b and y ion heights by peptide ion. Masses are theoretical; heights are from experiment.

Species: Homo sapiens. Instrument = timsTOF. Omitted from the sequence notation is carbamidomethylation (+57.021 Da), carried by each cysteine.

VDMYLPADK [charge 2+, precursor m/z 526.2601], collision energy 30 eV
262.1397	497	y2
333.1768	673	y3
430.2296	999	y4
543.3137	268	y5
719.3433	273	b6
790.3804	214	b7
837.4175	400	y7
905.4073	214	b8

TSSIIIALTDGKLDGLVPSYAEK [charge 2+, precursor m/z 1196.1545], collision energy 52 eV
389.2031	949	b4
502.2871	646	b5
510.2558	999	y4
694.3406	807	y6
963.5146	363	y9
1191.6256	535	y11
1697.9684	424	b17

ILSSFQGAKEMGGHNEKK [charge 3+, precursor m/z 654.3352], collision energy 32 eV
314.2074	310	b3
579.2902	446	y10++
780.8830	339	y14++
824.3990	410	y15++
867.9150	999	y16++
907.9464	382	b17++
924.4571	171	y17++

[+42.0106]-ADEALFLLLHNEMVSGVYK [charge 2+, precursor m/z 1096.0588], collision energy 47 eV
310.1761	772	y2
429.1616	447	b4
542.2457	999	b5
553.2980	366	y5
652.3665	779	y6
689.3141	699	b6
783.4069	317	y7
802.3981	715	b7
915.4822	276	b8
1026.4924	471	y9
1163.5514	463	y10
1276.6354	284	y11
1389.7195	284	y12

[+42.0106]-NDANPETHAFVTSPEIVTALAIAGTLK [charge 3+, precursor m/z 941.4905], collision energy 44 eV
337.2158	955	y7++
343.1248	554	b3
418.2660	306	y4
457.1678	759	b4
489.3031	999	y5
496.7070	649	b9++
570.2413	962	b10++
602.3872	685	y6
670.2993	627	b12++
673.4243	489	y7
683.2631	547	b6
698.9241	831	y14++
742.4401	539	y15++
786.5084	561	y8
826.8630	882	b15++
857.5455	335	y9
883.4050	642	b16++
921.3697	467	b8
932.9392	547	b17++
958.5931	795	y10
983.4631	445	b18++
1018.9816	532	b19++
1057.6616	518	y11
1135.1256	780	y22++
1139.4752	168	b10
1170.7456	306	y12
1183.6520	678	y23++
1238.5437	372	b11
1339.5913	328	b12
1396.8409	335	y14
1426.6233	430	b13